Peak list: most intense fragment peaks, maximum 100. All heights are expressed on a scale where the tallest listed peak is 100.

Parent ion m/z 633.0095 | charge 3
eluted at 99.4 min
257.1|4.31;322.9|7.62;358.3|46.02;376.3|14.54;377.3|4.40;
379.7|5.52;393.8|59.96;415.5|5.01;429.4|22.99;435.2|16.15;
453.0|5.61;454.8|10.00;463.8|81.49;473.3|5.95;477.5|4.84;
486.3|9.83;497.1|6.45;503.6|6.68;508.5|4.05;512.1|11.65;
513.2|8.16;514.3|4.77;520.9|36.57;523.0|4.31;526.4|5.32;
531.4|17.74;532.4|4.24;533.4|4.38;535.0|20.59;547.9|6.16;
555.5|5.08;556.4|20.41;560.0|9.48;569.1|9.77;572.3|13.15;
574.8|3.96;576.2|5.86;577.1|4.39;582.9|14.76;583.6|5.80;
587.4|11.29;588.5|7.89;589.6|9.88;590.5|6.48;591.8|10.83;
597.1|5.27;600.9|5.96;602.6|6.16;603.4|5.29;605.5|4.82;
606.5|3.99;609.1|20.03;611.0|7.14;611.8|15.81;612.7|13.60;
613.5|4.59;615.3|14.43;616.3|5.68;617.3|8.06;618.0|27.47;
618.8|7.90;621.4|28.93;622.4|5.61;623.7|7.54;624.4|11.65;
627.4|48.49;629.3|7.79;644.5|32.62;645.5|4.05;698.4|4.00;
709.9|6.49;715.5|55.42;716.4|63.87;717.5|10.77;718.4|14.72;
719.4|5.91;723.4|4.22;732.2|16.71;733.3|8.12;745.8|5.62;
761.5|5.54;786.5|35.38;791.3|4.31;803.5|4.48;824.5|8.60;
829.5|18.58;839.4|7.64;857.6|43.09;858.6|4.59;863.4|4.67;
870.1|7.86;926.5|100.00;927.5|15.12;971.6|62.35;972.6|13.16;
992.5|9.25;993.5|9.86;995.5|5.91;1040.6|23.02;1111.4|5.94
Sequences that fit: no reliable match

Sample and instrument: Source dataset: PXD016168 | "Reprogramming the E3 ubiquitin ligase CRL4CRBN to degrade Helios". The analysed material came from Homo sapiens. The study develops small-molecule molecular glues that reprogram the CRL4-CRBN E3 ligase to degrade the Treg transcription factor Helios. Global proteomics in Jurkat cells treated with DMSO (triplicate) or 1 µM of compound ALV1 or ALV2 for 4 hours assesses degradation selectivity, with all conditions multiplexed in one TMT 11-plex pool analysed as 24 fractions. Conditions of this sample: run type: fraction series; strain: Jurkat; material: cells; health: T-cell acute lymphoblastic leukemia cell line; time: 4 hours; tmt channels: vehicle (DMSO) x3, ALV1 1 µM, ALV2 1 µM; fraction: 8. Enzyme used for proteolysis: trypsin. Mass spectrometer Orbitrap Fusion Lumos, fragmentation CID. Fragment masses are of low resolution, good to about 0.5 m/z.